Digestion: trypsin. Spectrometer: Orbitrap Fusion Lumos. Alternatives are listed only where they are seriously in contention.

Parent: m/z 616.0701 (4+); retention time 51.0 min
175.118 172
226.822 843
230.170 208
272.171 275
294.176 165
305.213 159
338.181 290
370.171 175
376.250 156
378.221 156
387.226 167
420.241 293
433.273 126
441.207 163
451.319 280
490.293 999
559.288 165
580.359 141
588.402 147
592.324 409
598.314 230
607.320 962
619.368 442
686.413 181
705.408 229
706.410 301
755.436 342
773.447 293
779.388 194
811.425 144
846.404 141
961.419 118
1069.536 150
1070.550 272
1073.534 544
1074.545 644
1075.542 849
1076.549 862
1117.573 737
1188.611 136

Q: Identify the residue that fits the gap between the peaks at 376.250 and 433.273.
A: gap=57.023; residue=glycine (G); residue mass=57.021

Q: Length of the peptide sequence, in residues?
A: Number of residues: 22.

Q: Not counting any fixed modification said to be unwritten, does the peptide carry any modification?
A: Reportable modification: yes; a TMTpro tag on the N-terminus.

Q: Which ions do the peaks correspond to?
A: 175.12 y1+ +R, 272.17 y2+ +P, 619.37 y5+ +PLH, 1117.57 y10+, 559.29 y10++, 1188.61 y11+ +A, 779.39 y15++, 376.25 b1+ +[TMTpro]-A, 433.27 b2+ +G, 490.29 b3+ +G, 686.41 b5+ +PV, 773.45 b6+ +S, 755.44 b6-H2O+, 1070.55 b9-H2O+, 370.17 internal PSGQ, 441.21 internal PSGQA, 305.21 intact tag

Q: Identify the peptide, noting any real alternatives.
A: [TMTpro]-AGGPVSMPSGQAPASNEPLHPR, 0.99

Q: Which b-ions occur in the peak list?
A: b1, b2, b3, b5 and b6.

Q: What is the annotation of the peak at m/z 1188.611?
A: m/z 1188.611 corresponds to y11+, i.e. the last 11 residues (APASNEPLHPR), charge 1+.

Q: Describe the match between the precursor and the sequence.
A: Taking 616.0699 as the calculated m/z, the error equals +0.4 ppm.

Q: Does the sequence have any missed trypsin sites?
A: Missed cleavages: none.